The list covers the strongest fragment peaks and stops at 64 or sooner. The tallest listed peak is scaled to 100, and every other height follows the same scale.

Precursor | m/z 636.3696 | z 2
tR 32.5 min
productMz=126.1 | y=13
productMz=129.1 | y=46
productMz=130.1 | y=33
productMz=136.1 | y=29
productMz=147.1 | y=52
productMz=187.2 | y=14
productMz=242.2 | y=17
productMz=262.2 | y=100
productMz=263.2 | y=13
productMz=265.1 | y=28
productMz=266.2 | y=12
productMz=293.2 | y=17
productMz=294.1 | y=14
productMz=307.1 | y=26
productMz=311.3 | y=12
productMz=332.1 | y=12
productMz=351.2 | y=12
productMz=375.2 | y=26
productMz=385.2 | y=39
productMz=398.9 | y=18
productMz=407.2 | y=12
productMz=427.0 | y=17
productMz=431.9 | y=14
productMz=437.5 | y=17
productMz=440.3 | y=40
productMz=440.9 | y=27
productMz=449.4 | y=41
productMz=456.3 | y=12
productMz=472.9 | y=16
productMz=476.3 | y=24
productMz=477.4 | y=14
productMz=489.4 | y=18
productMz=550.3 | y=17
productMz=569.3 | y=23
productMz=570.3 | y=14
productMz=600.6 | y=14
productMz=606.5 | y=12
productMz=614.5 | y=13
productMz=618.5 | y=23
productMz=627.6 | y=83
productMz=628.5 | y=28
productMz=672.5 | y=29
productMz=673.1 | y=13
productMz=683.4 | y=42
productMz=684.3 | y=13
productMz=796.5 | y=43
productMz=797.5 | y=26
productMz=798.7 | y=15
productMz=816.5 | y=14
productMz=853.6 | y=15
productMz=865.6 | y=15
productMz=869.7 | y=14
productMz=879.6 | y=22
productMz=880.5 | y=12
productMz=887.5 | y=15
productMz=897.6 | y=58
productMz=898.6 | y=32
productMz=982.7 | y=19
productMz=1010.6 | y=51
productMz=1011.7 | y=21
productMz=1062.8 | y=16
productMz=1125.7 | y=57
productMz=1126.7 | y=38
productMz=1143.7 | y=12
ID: RIDALNLTIDK
Estimated confidence: very strong
Mods: none; Calculated mass: 1270.7245 Da; Precursor error: +0.1 ppm; Matched intensity: 57%; Taxon: Ruminiclostridium cellulolyticum
Identified fragments:
  129.1 a1
  147.1 y1
  242.2 a2
  262.2 y2
  375.2 y3
  385.2 b3
  398.9 b7²⁺
  449.4 b8²⁺
  456.3 b4
  476.3 y4
  569.3 b5
  627.6 precursor-H2O²⁺
  683.4 b6
  684.3 b6 iso1
  796.5 b7
  797.5 b7 iso1
  816.5 y7
  879.6 b8-H2O
  887.5 y8
  897.6 b8
  898.6 b8 iso1
  1010.6 b9
  1011.7 b9 iso1
  1125.7 b10
  1126.7 b10 iso1

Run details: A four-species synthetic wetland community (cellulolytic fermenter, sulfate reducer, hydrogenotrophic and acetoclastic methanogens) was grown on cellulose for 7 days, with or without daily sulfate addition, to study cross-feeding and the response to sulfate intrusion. Sample details: organism: Ruminiclostridium cellulolyticum + Desulfovibrio vulgaris + Methanospirillum hungatei + Methanosaeta concilii; strain: H10 + Hildenborough + JF-1 + GP6; material: cells (quad-culture cell pellet); medium: modified VM medium with 10 g/L cellulose. Proteolysis was carried out with trypsin. Instrument = LTQ Orbitrap Elite; fragmentation = HCD. The fragment scans are low resolution (about ±0.5 m/z).